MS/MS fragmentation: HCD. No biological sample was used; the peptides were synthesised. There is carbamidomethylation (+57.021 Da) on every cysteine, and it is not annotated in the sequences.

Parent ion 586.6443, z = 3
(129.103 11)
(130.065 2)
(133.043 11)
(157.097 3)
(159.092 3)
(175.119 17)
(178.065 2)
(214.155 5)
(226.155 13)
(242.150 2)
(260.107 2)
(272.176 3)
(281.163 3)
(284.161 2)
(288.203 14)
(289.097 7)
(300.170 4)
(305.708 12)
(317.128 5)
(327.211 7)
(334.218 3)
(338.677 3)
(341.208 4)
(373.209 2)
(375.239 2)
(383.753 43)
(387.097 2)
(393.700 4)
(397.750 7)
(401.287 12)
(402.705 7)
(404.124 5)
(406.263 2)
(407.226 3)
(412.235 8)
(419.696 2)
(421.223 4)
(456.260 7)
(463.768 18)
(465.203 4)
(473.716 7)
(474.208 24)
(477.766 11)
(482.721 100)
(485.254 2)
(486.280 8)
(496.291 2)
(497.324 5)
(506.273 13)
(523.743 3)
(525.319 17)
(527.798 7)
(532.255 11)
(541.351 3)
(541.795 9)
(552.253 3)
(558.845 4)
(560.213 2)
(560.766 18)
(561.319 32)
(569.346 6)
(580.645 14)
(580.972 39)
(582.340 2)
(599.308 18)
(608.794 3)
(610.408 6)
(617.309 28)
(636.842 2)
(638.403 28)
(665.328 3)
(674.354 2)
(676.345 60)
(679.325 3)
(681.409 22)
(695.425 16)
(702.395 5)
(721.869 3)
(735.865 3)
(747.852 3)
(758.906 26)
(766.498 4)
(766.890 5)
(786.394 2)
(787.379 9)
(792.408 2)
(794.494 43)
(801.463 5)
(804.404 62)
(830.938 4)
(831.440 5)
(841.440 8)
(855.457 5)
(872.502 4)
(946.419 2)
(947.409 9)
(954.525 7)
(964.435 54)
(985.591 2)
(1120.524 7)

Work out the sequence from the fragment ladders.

Taking the precursor at m/z 586.6443 with its charge of 3+, we get a neutral mass of 1756.911 Da.

y fragments, read from the C-terminus, starting with one water and one proton (19.018):
y1 175.119: +156.101 = R
y2 288.203: +113.084 = L/I
y3 401.287: +113.084 = L/I
y4 561.319: +160.032 = C(+57.02)
y5 676.345: +115.026 = D
y6 804.404: +128.059 = Q
y7 964.435: +160.031 = C(+57.02)
y ion 1120.524: +156.089 = a mass that would fit R, or G + V
MH+ - last y ion: 637.39 = residues left unassigned

With a proton (1.007) as the starting point, the b ladder from the N-terminus reads:
b2 226.155: +225.148 = a mass that would fit K + P
b3 412.235: +186.080 = W
b4 525.319: +113.084 = L/I
b5 638.403: +113.084 = L/I
b6 695.425: +57.022 = G
b7 794.494: +99.069 = V
b8 954.525: +160.031 = C(+57.02)

These singly charged ions give only part of the sequence: <gap 225.148>WLLGVCQDCLLR. L = Leu or Ile.

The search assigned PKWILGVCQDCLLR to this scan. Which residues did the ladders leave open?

225.148 = PK (calculated 225.148)
Its calculated mass is 1756.912 Da, and the precursor gives 1756.911.

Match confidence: 99%
Assignments:
ion	m/z
internal GV-28	129.103
Imm-C(cam)	133.043
internal GV	157.097
Imm-W	159.092
y1	175.119
b2	226.155
internal VC	260.107
internal WI-28	272.176
y4^2+	281.163
y2	288.203
internal CQ	289.097
internal WI	300.170
internal GVC	317.128
y5^2+	338.677
y6-18^2+	393.700
b7^2+	397.750
y3	401.287
y6^2+	402.705
internal CQD	404.124
b3	412.235
y7-18^2+	473.716
y7-17^2+	474.208
b8^2+	477.766
y7^2+	482.721
a4	497.324
y8-17^2+	523.743
b4	525.319
y8^2+	532.255
internal KWIL	541.351
b9^2+	541.795
y9-17^2+	552.253
y9^2+	560.766
y4	561.319
p-18^3+	580.645
p-17^3+	580.972
b10^2+	599.308
y10-17^2+	608.794
a5	610.408
y10^2+	617.309
b5	638.403
y5	676.345
b11^2+	679.325
b6	695.425
b12^2+	735.865
a7	766.498
y12^2+	766.890
y6-18	786.394
y6-17	787.379
b13^2+	792.408
b7	794.494
y6	804.404
y13^2+	830.938
y13^2+ isotope	831.440
y7-18	946.419
y7-17	947.409
b8	954.525
y7	964.435
y9	1120.524